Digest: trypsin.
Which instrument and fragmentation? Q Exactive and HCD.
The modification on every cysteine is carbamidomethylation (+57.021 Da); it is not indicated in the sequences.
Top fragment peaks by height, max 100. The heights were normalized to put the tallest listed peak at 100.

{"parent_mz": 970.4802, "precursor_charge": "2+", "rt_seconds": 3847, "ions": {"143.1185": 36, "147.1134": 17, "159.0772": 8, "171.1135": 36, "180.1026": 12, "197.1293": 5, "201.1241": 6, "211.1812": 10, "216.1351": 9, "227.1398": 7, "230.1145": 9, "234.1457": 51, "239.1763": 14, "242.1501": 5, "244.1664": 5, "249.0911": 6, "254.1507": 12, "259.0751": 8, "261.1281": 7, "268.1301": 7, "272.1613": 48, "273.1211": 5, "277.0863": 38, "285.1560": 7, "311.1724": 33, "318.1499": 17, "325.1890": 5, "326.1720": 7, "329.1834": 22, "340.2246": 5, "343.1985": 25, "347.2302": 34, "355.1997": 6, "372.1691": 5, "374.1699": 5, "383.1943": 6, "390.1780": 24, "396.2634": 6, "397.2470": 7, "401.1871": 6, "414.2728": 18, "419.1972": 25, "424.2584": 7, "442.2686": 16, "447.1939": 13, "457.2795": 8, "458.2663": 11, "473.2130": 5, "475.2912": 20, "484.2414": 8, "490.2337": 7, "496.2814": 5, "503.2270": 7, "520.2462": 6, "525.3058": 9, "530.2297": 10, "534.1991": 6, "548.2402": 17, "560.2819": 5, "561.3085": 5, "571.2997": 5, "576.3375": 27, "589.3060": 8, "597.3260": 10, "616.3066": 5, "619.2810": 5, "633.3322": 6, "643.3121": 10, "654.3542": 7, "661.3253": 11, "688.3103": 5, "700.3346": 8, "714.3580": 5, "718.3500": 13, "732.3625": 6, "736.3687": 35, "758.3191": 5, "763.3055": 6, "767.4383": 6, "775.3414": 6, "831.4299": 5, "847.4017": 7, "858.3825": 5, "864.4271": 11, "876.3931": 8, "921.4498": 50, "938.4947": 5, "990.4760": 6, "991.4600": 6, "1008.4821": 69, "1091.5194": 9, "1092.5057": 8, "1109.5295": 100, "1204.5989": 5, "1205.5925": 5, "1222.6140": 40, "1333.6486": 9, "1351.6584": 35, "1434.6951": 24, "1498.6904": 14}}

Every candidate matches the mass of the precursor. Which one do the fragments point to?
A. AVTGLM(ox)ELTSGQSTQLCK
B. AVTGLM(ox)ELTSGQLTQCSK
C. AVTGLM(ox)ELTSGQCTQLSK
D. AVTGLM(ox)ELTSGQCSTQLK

Choice C (AVTGLM(ox)ELTSGQCTQLSK).

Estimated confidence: 99%
Ions assigned:
147.1134,y1
234.1457,y2
347.2302,y3
475.2912,y4
576.3375,y5
736.3687,y6
864.4271,y7
921.4498,y8
1008.4821,y9
1109.5295,y10
1222.6140,y11
1351.6584,y12
1498.6904,y13
171.1135,b2
272.1613,b3
329.1834,b4
442.2686,b5
589.3060,b6
718.3500,b7
831.4299,b8
1204.5989,b12
216.1351,y2-H2O
457.2795,y4-H2O
458.2663,y4-NH3
847.4017,y7-NH3
990.4760,y9-H2O
991.4600,y9-NH3
1091.5194,y10-H2O
1092.5057,y10-NH3
1205.5925,y11-NH3
1333.6486,y12-H2O
1434.6951,y13-CH4SO
254.1507,b3-H2O
311.1724,b4-H2O
424.2584,b5-H2O
525.3058,b6-CH4SO
700.3346,b7-H2O
767.4383,b8-CH4SO
143.1185,a2
244.1664,a3
414.2728,a5
561.3085,a6
159.0772,TG internal
201.1241,VT internal
230.1145,TQ internal
242.1501,QL internal
249.0911,M(ox)E-CO internal
259.0751,M(ox)E-H2O internal
261.1281,LM(ox) internal
273.1211,SGQ internal
277.0863,M(ox)E internal
318.1499,GLM(ox) internal
325.1890,TQL-H2O internal
343.1985,TQL internal
374.1699,TSGQ internal
419.1972,TGLM(ox) internal
447.1939,GLM(ox)E internal
503.2270,CTQL internal